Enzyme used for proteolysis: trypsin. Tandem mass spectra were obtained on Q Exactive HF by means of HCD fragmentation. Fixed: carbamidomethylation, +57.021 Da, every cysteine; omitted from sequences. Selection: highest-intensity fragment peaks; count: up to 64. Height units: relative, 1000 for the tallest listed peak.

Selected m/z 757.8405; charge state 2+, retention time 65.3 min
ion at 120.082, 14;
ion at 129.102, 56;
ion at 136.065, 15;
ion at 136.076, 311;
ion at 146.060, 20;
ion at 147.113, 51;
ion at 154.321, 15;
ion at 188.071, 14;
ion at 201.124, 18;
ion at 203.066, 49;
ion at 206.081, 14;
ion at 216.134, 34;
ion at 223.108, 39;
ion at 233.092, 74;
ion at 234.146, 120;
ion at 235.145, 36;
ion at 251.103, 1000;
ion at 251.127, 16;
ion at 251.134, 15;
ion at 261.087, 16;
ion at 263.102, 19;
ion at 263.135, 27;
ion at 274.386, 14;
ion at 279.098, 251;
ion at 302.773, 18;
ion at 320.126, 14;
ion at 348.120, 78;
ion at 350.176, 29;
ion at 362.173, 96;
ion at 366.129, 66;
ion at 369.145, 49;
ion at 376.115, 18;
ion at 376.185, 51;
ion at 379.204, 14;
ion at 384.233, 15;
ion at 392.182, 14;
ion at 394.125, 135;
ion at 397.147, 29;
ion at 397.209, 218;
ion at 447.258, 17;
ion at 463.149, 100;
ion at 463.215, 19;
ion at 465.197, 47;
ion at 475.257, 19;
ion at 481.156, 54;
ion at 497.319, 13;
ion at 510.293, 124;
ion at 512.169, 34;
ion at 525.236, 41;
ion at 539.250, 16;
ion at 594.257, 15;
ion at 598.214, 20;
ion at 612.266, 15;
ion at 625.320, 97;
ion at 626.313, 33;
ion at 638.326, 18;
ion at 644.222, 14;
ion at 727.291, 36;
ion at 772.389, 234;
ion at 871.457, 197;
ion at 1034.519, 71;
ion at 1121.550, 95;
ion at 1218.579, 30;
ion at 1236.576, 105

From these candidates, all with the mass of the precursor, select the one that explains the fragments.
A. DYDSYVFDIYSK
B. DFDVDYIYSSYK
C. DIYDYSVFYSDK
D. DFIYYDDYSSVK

(A)

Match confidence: secure
Fragment ions: 147.113 y1 | 234.146 y2 | 397.209 y3 | 510.293 y4 | 625.320 y5 | 772.389 y6 | 871.457 y7 | 1034.519 y8 | 1121.550 y9 | 1236.576 y10 | 279.098 b2 | 394.125 b3 | 481.156 b4 | 644.222 b5 | 129.102 y1-18 | 216.134 y2-18 | 1218.579 y10-18 | 261.087 b2-18 | 376.115 b3-18 | 463.149 b4-18 | 251.103 a2 | 366.129 a3 | 203.066 internal-DS | 263.102 internal-FD | 362.173 internal-VFD | 376.185 internal-FDI | 392.182 internal-DIY | 465.197 internal-DSYV | 475.257 internal-VFDI | 525.236 internal-YVFD | 539.250 internal-FDIY | 120.082 imm(F) | 136.076 imm(Y)